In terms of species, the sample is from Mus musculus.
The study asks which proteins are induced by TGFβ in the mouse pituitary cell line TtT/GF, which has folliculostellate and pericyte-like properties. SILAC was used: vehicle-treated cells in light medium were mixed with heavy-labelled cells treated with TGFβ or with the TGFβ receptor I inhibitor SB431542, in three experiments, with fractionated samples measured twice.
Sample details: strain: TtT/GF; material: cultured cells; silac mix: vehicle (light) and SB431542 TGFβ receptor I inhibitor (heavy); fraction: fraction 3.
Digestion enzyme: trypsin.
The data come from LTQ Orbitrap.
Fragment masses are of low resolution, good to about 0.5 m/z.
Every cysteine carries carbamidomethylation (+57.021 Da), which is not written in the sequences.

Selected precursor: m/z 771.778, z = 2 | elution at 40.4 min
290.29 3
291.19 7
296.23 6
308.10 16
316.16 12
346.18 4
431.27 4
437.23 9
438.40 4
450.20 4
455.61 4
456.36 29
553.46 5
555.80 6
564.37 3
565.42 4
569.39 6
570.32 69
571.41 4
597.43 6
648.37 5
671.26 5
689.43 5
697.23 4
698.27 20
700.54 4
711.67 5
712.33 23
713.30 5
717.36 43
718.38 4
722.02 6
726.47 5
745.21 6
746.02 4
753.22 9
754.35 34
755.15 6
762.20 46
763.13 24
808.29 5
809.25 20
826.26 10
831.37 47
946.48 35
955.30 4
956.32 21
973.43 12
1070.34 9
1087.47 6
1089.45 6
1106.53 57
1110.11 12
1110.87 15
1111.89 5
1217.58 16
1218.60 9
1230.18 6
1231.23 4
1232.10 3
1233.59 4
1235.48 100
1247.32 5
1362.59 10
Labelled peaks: y2 +DR[+6.0201] (296.23); y3 +C (456.36); y4 +N (570.32); y5 +F (717.36); y6 +N (831.37); y7 +D (946.48); y8 +C (1106.53); y9 +E (1235.48); y10^2 +C (698.27); b2 +FC (308.10); b3 +E (437.23); b5 +CD (712.33); b6 +N (826.26); b7 +F (973.43); b8 +N (1087.47); b10 +CD (1362.59); y8-17 (1089.45); y9-18 (1217.58); b2-18 (290.29); b2-17 (291.19); b6-18 (808.29); b6-17 (809.25); b7-18 (955.30); b7-17 (956.32); b8-17 (1070.34); a4 (569.39); y4 13C (571.41); b5 13C (713.30); y5 13C (718.38); y9-18 13C (1218.60)
Peptide call: FCECDNFNCDR[+6.0201] (0.99)
Molecular formula: C54[13C]6H85N19O23S3; Monoisotopic mass: 1541.5429 Da; Bonds covered: 10 of 10; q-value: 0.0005; Source protein: Integrin beta-1 (Itgb1, P09055); Location: 552-562; Protein's organism: Mus musculus; Precursor neutral mass: 1541.541 Da; Order not fixed by the main ion series: none